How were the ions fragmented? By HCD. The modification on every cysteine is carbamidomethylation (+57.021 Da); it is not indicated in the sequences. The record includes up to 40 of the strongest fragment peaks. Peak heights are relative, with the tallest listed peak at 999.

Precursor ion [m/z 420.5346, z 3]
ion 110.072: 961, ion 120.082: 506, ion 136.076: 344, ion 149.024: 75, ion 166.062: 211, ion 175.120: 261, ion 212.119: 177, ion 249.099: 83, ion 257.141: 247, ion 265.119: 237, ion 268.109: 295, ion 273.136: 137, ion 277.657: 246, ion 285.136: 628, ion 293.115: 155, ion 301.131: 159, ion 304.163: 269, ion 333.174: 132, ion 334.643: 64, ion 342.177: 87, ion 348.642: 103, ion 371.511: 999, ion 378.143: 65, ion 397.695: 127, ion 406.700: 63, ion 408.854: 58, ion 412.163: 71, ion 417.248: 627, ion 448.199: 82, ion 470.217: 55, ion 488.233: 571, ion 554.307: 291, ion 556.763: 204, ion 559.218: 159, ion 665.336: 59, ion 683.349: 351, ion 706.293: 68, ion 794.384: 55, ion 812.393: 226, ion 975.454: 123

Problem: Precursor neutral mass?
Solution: Subtract 1.00728 from the m/z and multiply the result by 3: 1258.582 Da.

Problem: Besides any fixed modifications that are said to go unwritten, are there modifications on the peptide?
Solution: No, none to report.

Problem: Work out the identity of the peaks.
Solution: H immonium 110.072, F immonium 120.082, Y immonium 136.076, y1 175.120, a2 257.141, internal-YE-CO 265.119, internal-HY-CO 273.136, y4^2 277.657, b2 285.136, internal-YE 293.115, internal-HY 301.131, y2 304.163, y5-H2O^2 333.174, y5^2 342.177, y8^3 371.511, y6-H2O^2 397.695, y6^2 406.700, y3 417.248, b3 448.199, y7^2 488.233, y4 554.307, y8^2 556.763, internal-HYEE 559.218, y5-H2O 665.336, y5 683.349, b5 706.293, y6-H2O 794.384, y6 812.393, y7 975.454

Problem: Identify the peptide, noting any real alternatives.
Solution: FHYEEHLER
Estimated probability: 99%
Other candidates: none